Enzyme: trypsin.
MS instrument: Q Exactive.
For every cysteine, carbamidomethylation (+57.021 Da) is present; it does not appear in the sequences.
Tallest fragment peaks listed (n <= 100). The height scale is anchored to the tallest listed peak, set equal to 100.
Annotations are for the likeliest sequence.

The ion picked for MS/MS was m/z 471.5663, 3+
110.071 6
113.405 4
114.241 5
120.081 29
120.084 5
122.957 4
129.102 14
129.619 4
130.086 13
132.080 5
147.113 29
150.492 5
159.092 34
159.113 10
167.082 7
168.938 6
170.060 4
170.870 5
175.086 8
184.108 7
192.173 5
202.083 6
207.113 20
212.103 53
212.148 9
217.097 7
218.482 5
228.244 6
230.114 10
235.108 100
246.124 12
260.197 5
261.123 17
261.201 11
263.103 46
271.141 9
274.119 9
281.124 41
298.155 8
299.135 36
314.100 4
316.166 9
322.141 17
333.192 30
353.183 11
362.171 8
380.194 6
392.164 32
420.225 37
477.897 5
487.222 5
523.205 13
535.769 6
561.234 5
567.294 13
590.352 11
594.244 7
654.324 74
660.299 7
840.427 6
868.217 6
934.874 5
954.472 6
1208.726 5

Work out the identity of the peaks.
235.108 → a2
654.324 → y5
212.103 → internal PN
263.103 → b2
281.124 → internal PNS-H2O
420.225 → y3
299.135 → internal PNS
159.092 → W immonium
333.192 → y2
120.081 → F immonium
147.113 → y1
322.141 → internal SFS
129.102 → y1-H2O
567.294 → y4
130.086 → y1-NH3
246.124 → internal SW-CO
316.166 → y2-NH3
274.119 → internal SW
362.171 → b3
660.299 → b6
184.108 → internal PN-CO
840.427 → y7
954.472 → y8
202.083 → internal NS

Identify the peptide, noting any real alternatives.
1. DFVPNSVSFSWK, 99%

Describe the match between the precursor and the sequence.
With a calculated m/z of 471.5663, the error comes to -0.1 ppm.

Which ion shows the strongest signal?
The ion observed at m/z 235.108 is a2. It represents the first 2 residues (DF), charge 1+, minus CO.